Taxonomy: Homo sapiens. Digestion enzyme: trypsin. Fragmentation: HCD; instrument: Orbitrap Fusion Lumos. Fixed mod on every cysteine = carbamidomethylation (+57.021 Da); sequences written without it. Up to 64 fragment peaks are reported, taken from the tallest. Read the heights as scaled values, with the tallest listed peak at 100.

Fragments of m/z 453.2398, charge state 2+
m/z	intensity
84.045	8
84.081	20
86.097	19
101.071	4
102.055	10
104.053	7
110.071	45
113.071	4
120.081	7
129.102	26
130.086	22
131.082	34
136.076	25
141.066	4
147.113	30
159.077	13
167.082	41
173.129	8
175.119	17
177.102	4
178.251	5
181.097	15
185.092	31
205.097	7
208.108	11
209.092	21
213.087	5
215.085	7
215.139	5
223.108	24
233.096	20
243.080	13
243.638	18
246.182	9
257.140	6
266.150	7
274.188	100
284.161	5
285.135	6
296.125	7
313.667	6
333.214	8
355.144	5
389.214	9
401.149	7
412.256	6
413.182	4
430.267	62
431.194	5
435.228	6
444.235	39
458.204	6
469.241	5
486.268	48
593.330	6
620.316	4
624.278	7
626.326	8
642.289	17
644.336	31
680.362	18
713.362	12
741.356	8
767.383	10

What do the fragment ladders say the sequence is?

The precursor m/z of 453.2398 at charge 2+ translates to a neutral mass of 904.465 Da.

For the y series, read from the C-terminus and start from water plus a proton (19.018):
y1 147.113: +128.095 = K
y2 246.182: +99.069 = V
y3 333.214: +87.032 = S
y4 430.267: +97.053 = P
y5 593.330: +163.063 = Y
y6 680.362: +87.032 = S
The last y ion falls 225.11 short of MH+, which corresponds to a gap that may be P + Q (this step gives no order)

Together the steps give <gap 225.11>SYPSVK, with each open stretch written as its mass.

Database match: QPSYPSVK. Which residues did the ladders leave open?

QP weighs 225.111, for the gap of 225.11.
The peptide's calculated mass is 904.465 Da.

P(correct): 99%
Ions assigned:
y4	430.267
parent-H2O++	444.235
y1	147.113
y1-H2O	129.102
imm Y	136.076
y1-NH3	130.086
b2-NH3	209.092
imm K-NH3	84.081
y6	680.362
b6-H2O	642.289
b2-H2O	208.108
y7++	389.214
y2	246.182
imm Q-NH3	84.045
b7-H2O	741.356
y3	333.214
b3-NH3	296.125
internal PSV-H2O	266.150
y4-H2O	412.256
b4-H2O	458.204
y5	593.330
internal PSV	284.161
a1	101.071